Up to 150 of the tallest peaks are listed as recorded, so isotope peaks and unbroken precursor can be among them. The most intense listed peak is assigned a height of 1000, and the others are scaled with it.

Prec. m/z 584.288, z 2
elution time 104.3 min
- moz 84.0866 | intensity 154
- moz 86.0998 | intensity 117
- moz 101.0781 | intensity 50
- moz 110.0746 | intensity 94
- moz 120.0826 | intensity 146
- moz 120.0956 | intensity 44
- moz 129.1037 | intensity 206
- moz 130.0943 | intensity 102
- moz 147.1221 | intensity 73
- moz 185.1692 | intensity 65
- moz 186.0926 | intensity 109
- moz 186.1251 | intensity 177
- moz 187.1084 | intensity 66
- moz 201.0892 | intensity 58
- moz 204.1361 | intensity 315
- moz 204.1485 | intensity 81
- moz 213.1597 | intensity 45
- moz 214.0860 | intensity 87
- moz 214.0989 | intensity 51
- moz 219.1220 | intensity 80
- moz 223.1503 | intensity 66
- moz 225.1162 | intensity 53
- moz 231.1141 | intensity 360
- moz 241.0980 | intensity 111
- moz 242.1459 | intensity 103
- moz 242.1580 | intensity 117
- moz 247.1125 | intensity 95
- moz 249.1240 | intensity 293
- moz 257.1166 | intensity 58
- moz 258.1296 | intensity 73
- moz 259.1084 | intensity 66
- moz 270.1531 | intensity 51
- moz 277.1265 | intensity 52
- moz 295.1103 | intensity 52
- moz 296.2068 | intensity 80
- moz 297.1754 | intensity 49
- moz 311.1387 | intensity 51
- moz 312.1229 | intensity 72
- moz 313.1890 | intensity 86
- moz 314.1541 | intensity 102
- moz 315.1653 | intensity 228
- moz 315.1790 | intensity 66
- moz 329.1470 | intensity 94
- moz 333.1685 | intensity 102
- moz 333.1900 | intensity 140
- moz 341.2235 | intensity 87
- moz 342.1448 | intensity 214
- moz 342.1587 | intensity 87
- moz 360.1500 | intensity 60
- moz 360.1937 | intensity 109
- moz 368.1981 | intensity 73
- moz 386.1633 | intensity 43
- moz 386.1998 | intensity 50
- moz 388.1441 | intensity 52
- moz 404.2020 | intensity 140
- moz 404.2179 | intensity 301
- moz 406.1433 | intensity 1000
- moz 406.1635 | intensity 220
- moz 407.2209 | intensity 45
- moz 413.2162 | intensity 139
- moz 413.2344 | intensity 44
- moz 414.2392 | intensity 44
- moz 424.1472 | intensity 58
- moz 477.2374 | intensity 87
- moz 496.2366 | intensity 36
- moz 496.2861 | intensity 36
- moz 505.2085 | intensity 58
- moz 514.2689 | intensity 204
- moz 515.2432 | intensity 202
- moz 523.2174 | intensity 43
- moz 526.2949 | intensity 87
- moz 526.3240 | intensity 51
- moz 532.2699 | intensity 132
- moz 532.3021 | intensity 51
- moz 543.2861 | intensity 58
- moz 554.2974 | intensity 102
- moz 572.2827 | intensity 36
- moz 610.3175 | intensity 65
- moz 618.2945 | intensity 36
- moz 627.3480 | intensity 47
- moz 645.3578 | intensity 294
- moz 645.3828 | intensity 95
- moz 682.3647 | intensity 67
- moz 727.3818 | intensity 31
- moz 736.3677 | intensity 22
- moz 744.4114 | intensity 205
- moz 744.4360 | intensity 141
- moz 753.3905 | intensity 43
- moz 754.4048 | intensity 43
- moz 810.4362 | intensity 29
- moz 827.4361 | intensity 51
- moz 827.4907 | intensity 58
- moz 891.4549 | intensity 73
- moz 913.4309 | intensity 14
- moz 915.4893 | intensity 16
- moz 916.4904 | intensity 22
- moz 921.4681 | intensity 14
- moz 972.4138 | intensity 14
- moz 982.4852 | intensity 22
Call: EFM(ox)VLQAEGK
Match confidence: near certain
Modified residues: oxidation on M3
Calculated mass: 1166.5642 Da
Share of listed intensity explained: 45%
Bonds covered: 6 of 9
Precursor neutral mass: 1166.561 Da
Labelled peaks:
| m/z | ion |
|---|---|
| 204.14 | y2 |
| 404.22 | y4 |
| 532.27 | y5 |
| 645.36 | y6 |
| 744.44 | y7 |
| 891.45 | y8 |
| 424.15 | b3 |
| 523.22 | b4 |
| 129.10 | y1-H2O |
| 186.13 | y2-H2O |
| 187.11 | y2-NH3 |
| 315.17 | y3-H2O |
| 386.20 | y4-H2O |
| 514.27 | y5-H2O |
| 515.24 | y5-NH3 |
| 258.13 | y5-NH3^2+ |
| 627.35 | y6-H2O |
| 259.11 | b2-H2O |
| 406.14 | b3-H2O |
| 505.21 | b4-H2O |
| 618.29 | b5-H2O |
| 249.12 | a2 |
| 313.19 | int. LQA |
| 329.15 | int. QAE |
| 360.19 | int. M(ox)VL |
| 386.16 | int. QAEG |
| 120.08 | imm F |

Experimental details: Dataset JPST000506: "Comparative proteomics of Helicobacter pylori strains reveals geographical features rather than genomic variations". Protease used: trypsin.